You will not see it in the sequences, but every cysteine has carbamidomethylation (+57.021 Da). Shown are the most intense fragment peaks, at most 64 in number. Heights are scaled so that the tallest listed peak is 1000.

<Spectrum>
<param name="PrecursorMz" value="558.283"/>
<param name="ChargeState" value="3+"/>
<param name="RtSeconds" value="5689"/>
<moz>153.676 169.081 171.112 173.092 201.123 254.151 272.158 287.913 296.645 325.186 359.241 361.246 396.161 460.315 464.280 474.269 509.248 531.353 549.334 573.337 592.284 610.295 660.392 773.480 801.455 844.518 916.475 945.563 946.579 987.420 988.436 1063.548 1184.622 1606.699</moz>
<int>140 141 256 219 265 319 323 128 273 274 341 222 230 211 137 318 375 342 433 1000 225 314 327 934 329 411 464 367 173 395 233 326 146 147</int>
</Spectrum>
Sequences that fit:
* HSGNLTFDDIVDIAR | firm, 99%
Molecular formula: C72H113N21O25
Calculated monoisotopic mass: 1671.8216 Da
Matched intensity: 43%
Bonds covered: 9 of 14
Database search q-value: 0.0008
Organism: Hypsibius exemplaris
Precursor neutral mass: 1671.827 Da
Peak annotations:
359.241,y(3)
474.269,y(4)
573.337,y(5)
801.455,y(7)
916.475,y(8)
1063.548,y(9)
396.161,b(4)
509.248,b(5)
610.295,b(6)
987.420,b(9)
592.284,b(6)-18
296.645,b(6)-18^2+

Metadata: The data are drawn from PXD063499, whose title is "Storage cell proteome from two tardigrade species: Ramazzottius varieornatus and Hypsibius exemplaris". Organisms in this study: Ramazzottius varieornatus and Hypsibius exemplaris. The sample: material: storage cells; treatment: starved 48 h. The digesting enzyme was trypsin. Instrument: Orbitrap Exploris 480 (fragmentation by HCD).